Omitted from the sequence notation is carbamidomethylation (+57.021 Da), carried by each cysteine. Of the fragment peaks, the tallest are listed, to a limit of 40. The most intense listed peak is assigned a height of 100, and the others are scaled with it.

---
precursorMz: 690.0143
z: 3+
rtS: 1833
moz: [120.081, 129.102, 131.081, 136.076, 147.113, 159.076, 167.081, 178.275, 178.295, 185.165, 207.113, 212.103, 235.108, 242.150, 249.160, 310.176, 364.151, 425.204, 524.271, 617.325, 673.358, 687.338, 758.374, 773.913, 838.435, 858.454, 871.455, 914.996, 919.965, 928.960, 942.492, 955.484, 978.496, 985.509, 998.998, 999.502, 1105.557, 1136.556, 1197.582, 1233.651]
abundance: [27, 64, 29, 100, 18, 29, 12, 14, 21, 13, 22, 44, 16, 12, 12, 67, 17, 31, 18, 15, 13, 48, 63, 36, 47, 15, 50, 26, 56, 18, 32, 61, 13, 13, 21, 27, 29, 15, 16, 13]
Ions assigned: 136.076 -> imm Y | 310.176 -> y2 | 129.102 -> y1-H2O | 758.374 -> y6 | 955.484 -> y16(2+) | 919.965 -> y15(2+) | 871.455 -> y7 | 687.338 -> y5 | 838.435 -> y14(2+) | 212.103 -> b3-H2O | 773.913 -> y13(2+) | 942.492 -> y8 | 425.204 -> y3 | 1105.557 -> y9 | 131.081 -> a2 | 159.076 -> b2 | 999.502 -> y17(2+) isotope | 207.113 -> int(AY-CO) | 998.998 -> y17(2+) | 524.271 -> y4 | 147.113 -> y1 | 364.151 -> int(AYE) | 235.108 -> int(AY) | 1197.582 -> b11 | 617.325 -> y10(2+) | 1233.651 -> y10
Proposed peptide: ASAYEALEKYALAYVDYK (prob. 99%)
Mods: none; Chemical formula: C97H142N20O30; Mass error: +0.5 ppm; From protein: Mitochondrial import receptor subunit TOM34 (Tomm34, Q9CYG7); Protein positions: 92-109; Measured neutral mass: 2067.021 Da; Stretches of unproven order: A6-E8

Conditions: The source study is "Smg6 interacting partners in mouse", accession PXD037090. The material is from Mus musculus. Sample conditions: material: chromatoid body from testis; genotype: control (Smg6 floxed, Ngn3-Cre negative); extract: DDX4 immunoprecipitation (chromatoid body isolation). The peptides result from digestion with trypsin. Mass spectrometer LTQ Orbitrap Elite, fragmentation HCD.